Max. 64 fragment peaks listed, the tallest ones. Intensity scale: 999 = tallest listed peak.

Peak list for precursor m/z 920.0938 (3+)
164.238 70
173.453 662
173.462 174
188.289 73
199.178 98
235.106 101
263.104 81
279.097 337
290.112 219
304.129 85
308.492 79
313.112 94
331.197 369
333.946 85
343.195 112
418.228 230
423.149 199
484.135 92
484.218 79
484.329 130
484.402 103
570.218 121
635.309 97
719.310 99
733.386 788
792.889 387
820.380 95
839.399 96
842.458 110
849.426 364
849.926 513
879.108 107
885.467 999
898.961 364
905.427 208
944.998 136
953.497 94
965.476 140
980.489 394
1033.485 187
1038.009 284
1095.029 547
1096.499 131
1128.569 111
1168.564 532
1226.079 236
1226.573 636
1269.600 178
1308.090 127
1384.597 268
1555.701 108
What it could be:
- GSYDFNDYVLSIDHVQGDPFASPSK (high, 99%)
Elemental formula: C124H176N30O42; Explained intensity: 62%; Bonds covered: 14 of 24
Matched peaks:
235.106	internal DF-CO
263.104	internal DF
279.097	internal YD
290.112	b3-H2O
331.197	y3
418.228	y4
423.149	b4
570.218	b5
635.309	y12++
733.386	y7
792.889	y15++
849.426	y16++
849.926	y16++ isotope
898.961	y17++
905.427	y9
980.489	y18++
1033.485	y10
1038.009	y19++
1095.029	y20++
1168.564	y21++
1226.079	y22++
1226.573	y22++ isotope
1269.600	y12

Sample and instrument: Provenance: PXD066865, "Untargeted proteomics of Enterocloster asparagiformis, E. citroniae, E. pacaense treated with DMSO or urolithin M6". Sample conditions: material: cell lysate; treatment: vehicle (DMSO); time: 4 h. Proteolysis was carried out with trypsin. Analysis was carried out on Orbitrap Fusion.